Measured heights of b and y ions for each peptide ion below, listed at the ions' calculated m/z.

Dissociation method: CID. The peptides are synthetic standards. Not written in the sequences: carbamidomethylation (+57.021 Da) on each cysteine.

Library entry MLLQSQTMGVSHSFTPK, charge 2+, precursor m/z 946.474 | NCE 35
803.405/999 [y7]
824.895/689 [b15++]
959.495/649 [y9]
1191.583/579 [y11]
1090.535/509 [y10]
1406.673/470 [y13]
716.373/310 [y6]
1648.782/310 [b15]
902.473/290 [y8]
579.314/230 [y5]
1089.543/190 [b10]
1319.641/180 [y12]
767.870/170 [y14++]
802.413/170 [b7]
1547.734/170 [b14]
1313.634/130 [b12]
701.365/120 [b6]
345.213/110 [y3]
1176.575/110 [b11]
703.840/100 [y13++]
933.453/100 [b8]
1400.666/100 [b13]
1534.732/100 [y14]
873.421/90 [b16++]
486.274/80 [b4]
880.954/80 [y16++]
990.475/80 [b9]
573.307/70 [b5]
700.837/70 [b13++]
774.371/70 [b14++]
358.216/50 [b3]
492.282/40 [y4]
657.321/40 [b12++]
660.324/40 [y12++]
1647.816/40 [y15]
451.740/20 [y8++]
480.251/10 [y9++]
596.295/10 [y11++]
1745.835/10 [b16]

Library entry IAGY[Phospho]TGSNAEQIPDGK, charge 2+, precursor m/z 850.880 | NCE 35
786.399/999 [y7]
1285.546/749 [b12]
416.214/659 [y4]
1216.580/150 [y12]
1115.533/130 [y11]
529.298/110 [y5]
1172.462/110 [b11]
485.180/100 [b4]
758.819/90 [y14++]
657.357/80 [y6]
794.338/70 [y15++]
1044.403/70 [b10]
971.479/50 [y9]
1497.626/50 [b14]
730.281/40 [b7]
915.361/40 [b9]
1058.511/40 [y10]
586.227/30 [b5]
643.249/30 [b6]
319.161/20 [y3]
429.222/20 [y8++]
608.794/20 [y12++]
857.436/20 [y8]
486.243/10 [y9++]
558.270/10 [y11++]
844.324/10 [b8]
1382.599/10 [b13]
1554.647/10 [b15]

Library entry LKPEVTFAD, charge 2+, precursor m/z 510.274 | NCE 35
778.362/999 [y7]
443.755/310 [b8++]
242.186/290 [b2]
567.350/200 [b5]
453.198/190 [y4]
886.503/180 [b8]
815.466/160 [b7]
668.398/100 [b6]
205.082/70 [y2]
352.150/60 [y3]
453.732/60 [y8++]
468.282/40 [b4]
552.266/40 [y5]
408.237/30 [b7++]
681.309/10 [y6]
906.457/10 [y8]

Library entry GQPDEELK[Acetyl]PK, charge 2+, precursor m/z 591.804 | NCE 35
499.264/999 [y8++]
997.520/440 [y8]
939.442/100 [b8]
186.087/60 [b2]
414.271/60 [y3]
769.336/60 [b7]
244.166/50 [y2]
563.293/30 [y9++]
656.398/30 [y5]
527.355/20 [y4]
785.440/10 [y6]

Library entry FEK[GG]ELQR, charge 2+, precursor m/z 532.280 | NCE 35
787.442/999 [y5]
394.225/829 [y5++]
545.304/709 [y4]
416.262/400 [y3]
519.256/360 [b3]
277.118/280 [b2]
303.178/270 [y2]
889.441/150 [b6]
175.119/140 [y1]
761.383/130 [b5]
648.299/110 [b4]
458.746/90 [y6++]
916.485/60 [y6]
381.195/10 [b5++]
445.224/10 [b6++]

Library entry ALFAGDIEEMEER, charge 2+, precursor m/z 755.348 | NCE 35
663.288/999 [y11++]
1107.462/599 [y9]
822.330/519 [y6]
1178.499/300 [y10]
688.366/230 [b7]
693.287/230 [y5]
935.414/180 [y7]
1050.441/180 [y8]
564.245/130 [y4]
332.197/120 [b3]
433.204/120 [y3]
575.282/100 [b6]
817.409/100 [b8]
403.234/90 [b4]
946.452/90 [b9]
1077.492/90 [b10]
1325.568/80 [y11]
304.162/60 [y2]
1206.535/50 [b11]
460.255/40 [b5]
1335.577/40 [b12]
589.753/30 [y10++]
719.830/20 [y12++]

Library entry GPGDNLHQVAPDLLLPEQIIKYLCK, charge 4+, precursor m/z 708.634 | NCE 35
922.023/999 [y15++]
615.018/500 [y15+++]
646.358/350 [y10++]
893.151/280 [y23+++]
989.480/240 [b10]
759.442/190 [y12++]
495.244/180 [b10++]
957.542/150 [y16++]
815.984/120 [y13++]
760.092/110 [y19+++]
638.697/100 [y16+++]
657.826/90 [b13++]
835.801/80 [y21+++]
873.497/80 [y14++]
770.910/60 [b15++]
874.144/60 [y22+++]
691.316/50 [b7]
918.443/50 [b9]
1007.076/40 [y17++]
1291.708/40 [y10]
327.130/30 [b4]
410.191/30 [b8++]
431.241/30 [y10+++]
459.725/30 [b9++]
583.291/30 [y4]
601.283/30 [b12++]
469.281/20 [y7++]
533.310/20 [y8++]
714.367/20 [b14++]
819.374/20 [b8]
824.470/20 [y6]
307.143/10 [y2]
543.770/10 [b11++]
797.787/10 [y20+++]
947.987/10 [b18++]
1071.106/10 [y18++]

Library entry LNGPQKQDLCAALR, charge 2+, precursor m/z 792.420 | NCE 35
678.856/999 [y12++]
946.477/749 [y8]
703.392/659 [y6]
818.419/480 [y7]
650.346/400 [y11++]
1074.572/310 [y9]
735.878/290 [y13++]
881.448/280 [b8]
590.308/190 [y5]
766.421/110 [b7]
430.277/100 [y4]
638.362/70 [b6]
994.532/70 [b9]
1409.721/70 [b13]
537.790/60 [y9++]
288.203/50 [y2]
359.240/50 [y3]
1356.705/50 [y12]
601.819/40 [y10++]
510.267/30 [b5]
705.364/30 [b13++]
1154.562/30 [b10]
1202.631/30 [y10]
1225.599/30 [b11]
1296.636/30 [b12]
1299.684/30 [y11]
382.208/20 [b4]
473.742/20 [y8++]
497.769/20 [b9++]
613.303/20 [b11++]
648.822/20 [b12++]
285.156/10 [b3]